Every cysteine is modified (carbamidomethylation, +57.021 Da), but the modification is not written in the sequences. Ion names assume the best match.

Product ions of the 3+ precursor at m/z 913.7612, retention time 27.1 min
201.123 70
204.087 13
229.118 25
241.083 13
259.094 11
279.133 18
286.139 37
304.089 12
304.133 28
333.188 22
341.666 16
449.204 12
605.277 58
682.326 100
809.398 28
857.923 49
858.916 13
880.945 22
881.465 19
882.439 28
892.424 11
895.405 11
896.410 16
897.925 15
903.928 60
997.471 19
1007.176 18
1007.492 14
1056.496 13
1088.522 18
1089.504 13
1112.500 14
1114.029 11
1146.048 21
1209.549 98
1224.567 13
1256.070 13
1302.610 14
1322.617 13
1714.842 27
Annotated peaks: 333.19 y3 +ASR | 682.33 y6 +PHD | 341.67 y6(2+) | 882.44 y8 +SL | 997.47 y9 +D | 1112.50 y10 +D | 1209.55 y11 +P | 605.28 y11(2+) | 1322.62 y12 +L | 809.40 y15(2+) +PPT | 1714.84 y16 +P | 857.92 y16(2+) | 1088.52 y20(2+) | 1146.05 y21(2+) +N[Deamidated] | 1256.07 y23(2+) +GY | 229.12 b2 +DI | 286.14 b3 +G | 449.20 b4 +Y | 1114.03 y21-CH4SO(2+) | 201.12 a2 | 892.42 precursor-CH4SO(3+)
Possible sequences:
  DIGYN[Deamidated]GEM[Oxidation]KPPPTLPDDSLPHDASR | 90%
  DIGYNGEM[Oxidation]KPPPTLPDDSLPHDASR as its M+1 isotope | 5%
Mods: deamidation on N5 and oxidation on M8 | Calculated monoisotopic mass: 2738.2494 Da | Cleavages seen: 13 of 24 | Protein: Aminotransferase class V domain-containing protein (PMEA_00034524, A0AAU9Y284) | Residues: 298-322 | Measured neutral mass: 2738.262 Da | Residues the ladder does not order: D1-I2, G6-K9, P11-T13, S18-L19, P20-D22, A23-R25

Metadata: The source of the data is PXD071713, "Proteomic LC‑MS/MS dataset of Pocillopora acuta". The sample was taken from Pocillopora acuta. Sample details: material: whole larvae (pool of 10); time: stage 4 settler. The sample was digested using trypsin. Peptides were fragmented with HCD and the spectra were recorded on Q Exactive HF.